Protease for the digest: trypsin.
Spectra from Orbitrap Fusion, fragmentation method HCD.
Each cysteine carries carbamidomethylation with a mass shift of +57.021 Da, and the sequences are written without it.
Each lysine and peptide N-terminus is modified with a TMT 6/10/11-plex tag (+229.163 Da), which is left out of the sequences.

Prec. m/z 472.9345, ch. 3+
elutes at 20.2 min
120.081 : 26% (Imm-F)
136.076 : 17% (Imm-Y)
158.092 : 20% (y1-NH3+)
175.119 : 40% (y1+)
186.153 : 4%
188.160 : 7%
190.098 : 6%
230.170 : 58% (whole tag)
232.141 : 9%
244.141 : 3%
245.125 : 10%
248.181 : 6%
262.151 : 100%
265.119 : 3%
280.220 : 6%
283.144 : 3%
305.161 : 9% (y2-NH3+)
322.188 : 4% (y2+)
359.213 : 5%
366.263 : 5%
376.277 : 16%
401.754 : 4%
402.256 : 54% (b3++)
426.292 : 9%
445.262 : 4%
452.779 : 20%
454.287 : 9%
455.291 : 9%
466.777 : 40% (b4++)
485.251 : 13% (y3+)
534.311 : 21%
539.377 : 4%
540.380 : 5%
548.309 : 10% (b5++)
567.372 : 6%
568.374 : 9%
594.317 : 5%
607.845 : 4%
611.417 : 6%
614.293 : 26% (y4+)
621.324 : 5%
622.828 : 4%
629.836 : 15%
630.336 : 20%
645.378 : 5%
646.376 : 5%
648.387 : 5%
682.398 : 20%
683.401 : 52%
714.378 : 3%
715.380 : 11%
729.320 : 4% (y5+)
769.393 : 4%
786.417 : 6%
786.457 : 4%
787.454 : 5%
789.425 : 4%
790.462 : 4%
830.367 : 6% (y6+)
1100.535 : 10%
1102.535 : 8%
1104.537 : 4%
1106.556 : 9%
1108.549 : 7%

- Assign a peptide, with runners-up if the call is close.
  KTDEYFR
Probability: 0.99
Alternatives: none close

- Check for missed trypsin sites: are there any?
  1, after K1.

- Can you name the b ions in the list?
  b3, b4 and b5.

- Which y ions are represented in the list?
  y1, y2, y3, y4, y5 and y6.

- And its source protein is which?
  TBC1 domain family, member 15 (Tbc1d15, F7EZ89), residues 379 to 385; the same sequence is also encoded elsewhere (other genes: 1).